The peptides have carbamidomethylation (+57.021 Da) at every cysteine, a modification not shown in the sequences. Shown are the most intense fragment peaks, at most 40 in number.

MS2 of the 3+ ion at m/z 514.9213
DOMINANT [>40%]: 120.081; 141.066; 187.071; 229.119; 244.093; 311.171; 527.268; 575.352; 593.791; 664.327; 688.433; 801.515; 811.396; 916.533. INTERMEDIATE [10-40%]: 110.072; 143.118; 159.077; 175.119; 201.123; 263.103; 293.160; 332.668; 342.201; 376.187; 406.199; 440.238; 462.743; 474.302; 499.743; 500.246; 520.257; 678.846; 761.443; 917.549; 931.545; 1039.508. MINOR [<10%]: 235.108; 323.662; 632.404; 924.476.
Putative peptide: ADGIFDLFHSGHAR - near certain, 99%
Modified residues: none | Share of listed intensity explained: 64% | Observed mass: 1541.742 Da | Order taken from the database: A1-D2, G11-A13
Annotation: y10^2+ 593.791; y6 664.327; y5 527.268; y7 811.396; F immonium 120.081; b2 187.071; internal-DL 229.119; b3 244.093; y1 175.119; y8^2+ 462.743; y6^2+ 332.668; internal-DL-CO 201.123; y9^2+ 520.257; internal-FD 263.103; a2 159.077; internal-IFD 376.187; y9 1039.508; y12^2+ 678.846; y4 440.238; H immonium 110.072; b9-H2O^2+ 13C 500.246; y7^2+ 406.199; b9-H2O^2+ 499.743; y8 924.476; internal-FD-CO 235.108; y6-H2O^2+ 323.662

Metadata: organism=Homo sapiens. Recorded for this sample: run type: fraction series; strain: Hep3B; material: cells; health: hepatocellular carcinoma; method: Q Exactive, data-dependent LC-MS/MS; fraction: fraction 13. These are HCD spectra.